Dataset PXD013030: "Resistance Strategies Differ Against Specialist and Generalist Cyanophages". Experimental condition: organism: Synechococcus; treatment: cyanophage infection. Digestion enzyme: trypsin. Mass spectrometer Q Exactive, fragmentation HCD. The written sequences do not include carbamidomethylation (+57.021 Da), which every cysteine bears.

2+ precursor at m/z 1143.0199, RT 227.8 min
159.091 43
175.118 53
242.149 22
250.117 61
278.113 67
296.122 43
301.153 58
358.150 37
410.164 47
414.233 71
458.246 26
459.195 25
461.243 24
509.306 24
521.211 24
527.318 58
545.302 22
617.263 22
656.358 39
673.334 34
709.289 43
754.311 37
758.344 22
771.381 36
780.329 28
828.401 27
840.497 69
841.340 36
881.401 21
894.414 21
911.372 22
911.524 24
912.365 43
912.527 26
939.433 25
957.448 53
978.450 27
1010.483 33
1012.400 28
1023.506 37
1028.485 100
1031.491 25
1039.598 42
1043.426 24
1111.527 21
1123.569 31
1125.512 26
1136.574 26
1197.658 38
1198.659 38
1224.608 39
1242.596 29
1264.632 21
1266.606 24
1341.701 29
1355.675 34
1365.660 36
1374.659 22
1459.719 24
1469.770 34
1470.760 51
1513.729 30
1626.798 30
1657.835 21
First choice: TAQLLEDGEALTMASTGWNYGG
Posterior probability: 0.99
Other contenders: none
Modifications: none | Elemental formula: C98H149N25O36S | Theoretical neutral mass: 2284.0318 Da | Precursor mass error: -2.9 ppm | Intensity explained: 41% | Backbone bonds with an ion: 13 of 21 | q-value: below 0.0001 | Observed mass: 2284.025 Da | Order taken from the database: T1-Q3, L11-T12, M13-A14, T16-W18, Y20-G22
Fragment matches:
mz,ion
296.122,y3
410.164,y4
754.311,y7
841.340,y8
1043.426,y10
301.153,b3
414.233,b4
527.318,b5
656.358,b6
771.381,b7
828.401,b8
957.448,b9
1028.485,b10
278.113,y3-H2O
509.306,b5-H2O
939.433,b9-H2O
1224.608,b12-H2O
358.150,internal GWN
459.195,internal TGWN
521.211,internal GWNY
159.091,immonium W
Further peaks fit a co-eluting peptide: TDLHDALQGSDLVFIAAGMGGGTGTGAAPVVAEVAR (3+), giving y1 175.118, y5 545.302, y9 911.524, y13 1197.658, b13 1365.660, y17 1469.770